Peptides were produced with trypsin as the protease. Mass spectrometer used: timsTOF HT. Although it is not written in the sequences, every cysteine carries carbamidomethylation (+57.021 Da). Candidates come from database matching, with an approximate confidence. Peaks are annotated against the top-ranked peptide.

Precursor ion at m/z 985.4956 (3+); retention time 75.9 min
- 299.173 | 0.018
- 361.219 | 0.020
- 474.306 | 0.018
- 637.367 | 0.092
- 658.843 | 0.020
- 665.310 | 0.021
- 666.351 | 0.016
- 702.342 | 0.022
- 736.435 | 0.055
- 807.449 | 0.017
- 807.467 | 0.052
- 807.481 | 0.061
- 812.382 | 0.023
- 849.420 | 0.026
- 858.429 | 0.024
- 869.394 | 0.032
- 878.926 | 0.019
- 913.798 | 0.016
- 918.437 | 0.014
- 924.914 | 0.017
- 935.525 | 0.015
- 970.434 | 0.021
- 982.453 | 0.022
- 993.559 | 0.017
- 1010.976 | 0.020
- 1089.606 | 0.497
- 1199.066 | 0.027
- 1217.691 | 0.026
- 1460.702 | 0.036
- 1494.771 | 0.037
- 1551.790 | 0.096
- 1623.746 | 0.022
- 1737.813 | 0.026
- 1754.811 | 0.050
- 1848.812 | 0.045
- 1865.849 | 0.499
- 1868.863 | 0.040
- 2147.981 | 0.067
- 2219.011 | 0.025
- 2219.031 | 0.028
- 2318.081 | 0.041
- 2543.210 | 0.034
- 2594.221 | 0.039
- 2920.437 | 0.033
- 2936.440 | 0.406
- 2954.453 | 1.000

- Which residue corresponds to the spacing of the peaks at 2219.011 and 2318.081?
  The gap is 99.070, which matches valine (V), residue mass 99.068.

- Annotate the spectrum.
  361.22: y3
474.31: y4
637.37: y5
736.44: y6
807.47: y7
935.53: y8
1089.61: y10
666.35: y12^2
1494.77: y13
1551.79: y14
2543.21: y23
299.17: b3
702.34: b13^2
1460.70: b14
1623.75: b15
812.38: b15^2
1737.81: b16
869.39: b16^2
1865.85: b17
2147.98: b20
2219.01: b21
2318.08: b22
2594.22: b24
849.42: y15-NH3^2
1848.81: b17-NH3
924.91: b17-NH3^2
2954.45: prec

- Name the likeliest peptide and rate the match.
  IANLFGADHETAYGYNQPGQAVYLSVR
Certainty: confident

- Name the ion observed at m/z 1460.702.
  m/z 1460.702 is due to b14, that is, the first 14 residues (IANLFGADHETAYG), charge 1+.